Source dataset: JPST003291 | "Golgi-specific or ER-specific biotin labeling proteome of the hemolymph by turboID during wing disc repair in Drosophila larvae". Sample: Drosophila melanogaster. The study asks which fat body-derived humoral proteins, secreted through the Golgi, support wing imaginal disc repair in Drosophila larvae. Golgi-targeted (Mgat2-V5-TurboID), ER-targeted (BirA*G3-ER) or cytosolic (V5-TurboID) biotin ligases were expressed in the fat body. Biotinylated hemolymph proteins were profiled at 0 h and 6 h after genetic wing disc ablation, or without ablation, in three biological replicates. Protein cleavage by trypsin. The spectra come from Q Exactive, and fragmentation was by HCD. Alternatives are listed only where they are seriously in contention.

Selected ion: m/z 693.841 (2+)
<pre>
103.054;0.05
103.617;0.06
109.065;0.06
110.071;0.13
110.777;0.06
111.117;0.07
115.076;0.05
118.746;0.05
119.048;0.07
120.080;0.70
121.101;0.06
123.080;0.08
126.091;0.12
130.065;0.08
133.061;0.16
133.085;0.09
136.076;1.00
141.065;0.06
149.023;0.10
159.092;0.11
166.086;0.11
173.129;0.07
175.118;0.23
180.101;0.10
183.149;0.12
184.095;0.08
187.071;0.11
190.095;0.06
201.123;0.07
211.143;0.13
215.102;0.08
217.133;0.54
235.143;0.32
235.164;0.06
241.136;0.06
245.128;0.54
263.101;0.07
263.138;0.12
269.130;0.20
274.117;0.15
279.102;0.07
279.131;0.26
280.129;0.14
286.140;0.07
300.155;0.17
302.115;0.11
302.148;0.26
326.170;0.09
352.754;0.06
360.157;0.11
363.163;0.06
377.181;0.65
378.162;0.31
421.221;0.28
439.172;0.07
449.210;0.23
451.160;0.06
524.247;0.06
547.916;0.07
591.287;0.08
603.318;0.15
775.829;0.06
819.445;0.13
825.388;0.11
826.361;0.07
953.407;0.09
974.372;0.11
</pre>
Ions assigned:
- y1 +N, 133.06
- y2 +F, 280.13
- y3 +P, 377.18
- y4 +F, 524.25
- y7 +PFG, 825.39
- b2 +YV, 263.14
- b3 +D, 378.16
- y2-NH3, 263.10
- b2-H2O, 245.13
- b3-H2O, 360.16
- a2, 235.14
- internal-LP-CO, 183.15
- internal-DA, 187.07
- internal-LP, 211.14
- internal-VD, 215.10
- internal-VDA, 286.14
- internal-DAL, 300.16
- internal-PFG, 302.15
- F immonium, 120.08
- Y immonium, 136.08
Top hit: YVDALPFGFPFN (prob. 0.99)
PTMs: none
Molecular formula: C70H91N13O17
Calculated mass: 1385.6656 Da
Explained intensity: 51%
Cleavages seen: 7 of 11
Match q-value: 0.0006
Species: Drosophila melanogaster
Neutral mass: 1385.667 Da